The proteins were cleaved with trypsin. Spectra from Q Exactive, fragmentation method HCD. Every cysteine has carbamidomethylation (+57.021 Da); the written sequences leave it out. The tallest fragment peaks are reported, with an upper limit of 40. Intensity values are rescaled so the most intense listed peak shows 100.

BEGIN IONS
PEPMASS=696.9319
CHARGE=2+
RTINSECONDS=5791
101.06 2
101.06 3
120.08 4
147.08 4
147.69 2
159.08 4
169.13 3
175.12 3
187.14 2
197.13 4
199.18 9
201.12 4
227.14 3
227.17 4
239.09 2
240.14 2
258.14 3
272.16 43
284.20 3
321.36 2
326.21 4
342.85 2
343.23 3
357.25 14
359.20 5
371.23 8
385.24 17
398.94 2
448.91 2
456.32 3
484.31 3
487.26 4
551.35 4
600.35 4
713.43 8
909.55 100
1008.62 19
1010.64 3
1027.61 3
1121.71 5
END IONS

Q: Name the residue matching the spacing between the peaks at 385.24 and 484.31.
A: The spacing of 99.07 matches valine (V), whose residue mass is 99.07.

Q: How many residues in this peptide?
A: The peptide has 13 residues.

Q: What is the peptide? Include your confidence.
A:
- TGLIVPVLLQPSR: 99%

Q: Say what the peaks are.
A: 175.12 = y_1, 359.20 = y_3, 487.26 = y_4, 600.35 = y_5, 713.43 = y_6, 909.55 = y_8, 1008.62 = y_9, 1121.71 = y_10, 159.08 = b_2, 272.16 = b_3, 385.24 = b_4, 484.31 = b_5, 357.25 = a_4, 456.32 = a_5, 169.13 = int VP-CO, 197.13 = int VP, 199.18 = int LI-CO, 227.17 = int LI, 284.20 = int GLI, 551.35 = int PVLLQ

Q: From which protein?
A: Protein SST2 (SST2, P11972), residues 328 to 340.

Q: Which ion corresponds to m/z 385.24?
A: That's b_4 at m/z 385.24, in other words the first 4 residues (TGLI), charge 1+.

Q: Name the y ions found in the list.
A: y1, y3, y4, y5, y6, y8, y9 and y10.